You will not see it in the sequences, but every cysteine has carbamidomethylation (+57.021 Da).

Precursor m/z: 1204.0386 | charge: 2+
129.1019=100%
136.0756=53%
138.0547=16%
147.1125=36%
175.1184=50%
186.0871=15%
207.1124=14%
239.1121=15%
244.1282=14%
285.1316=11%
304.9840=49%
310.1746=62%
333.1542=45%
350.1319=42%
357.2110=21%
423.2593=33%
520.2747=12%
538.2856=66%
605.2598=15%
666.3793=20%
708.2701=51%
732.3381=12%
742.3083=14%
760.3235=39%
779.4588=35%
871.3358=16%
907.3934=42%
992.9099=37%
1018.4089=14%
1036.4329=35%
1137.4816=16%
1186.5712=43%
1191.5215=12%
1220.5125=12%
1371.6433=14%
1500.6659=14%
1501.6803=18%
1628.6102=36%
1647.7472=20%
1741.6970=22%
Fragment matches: y1 at 147.1125, y2 at 310.1746, y3 at 423.2593, y4 at 538.2856, y5 at 666.3793, y6 at 779.4588, y11 at 1371.6433, y13 at 1647.7472, b3 at 350.1319, b7 at 760.3235, b8 at 907.3934, b9 at 1036.4329, b10 at 1137.4816, b14 at 1628.6102, b15 at 1741.6970, b17²⁺ at 992.9099, y1-H2O at 129.1019, y4-H2O at 520.2747, b6-H2O at 605.2598, b7-H2O at 742.3083, b11-H2O at 1220.5125, a2 at 207.1124, internal TH at 239.1121, internal KD at 244.1282, internal HF at 285.1316, internal DIK at 357.2110, immonium Y at 136.0756
Best candidate: AYDATTHFETTCDDIKDIYK, very high
Molecular formula: C105H155N25O38S
Theoretical neutral mass: 2406.0686 Da
Precursor error: -2.5 ppm
Explained intensity: 70%
Bonds covered: 11 of 19
Observed mass: 2406.063 Da
Order taken from the database: A1-D3, A4-H7, T11-D14

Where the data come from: The sample was obtained from Mus musculus. Experimental condition: material: male germ cells; fraction: fraction 1. The proteins were cleaved with trypsin. Instrument: Q Exactive HF (fragmentation by HCD).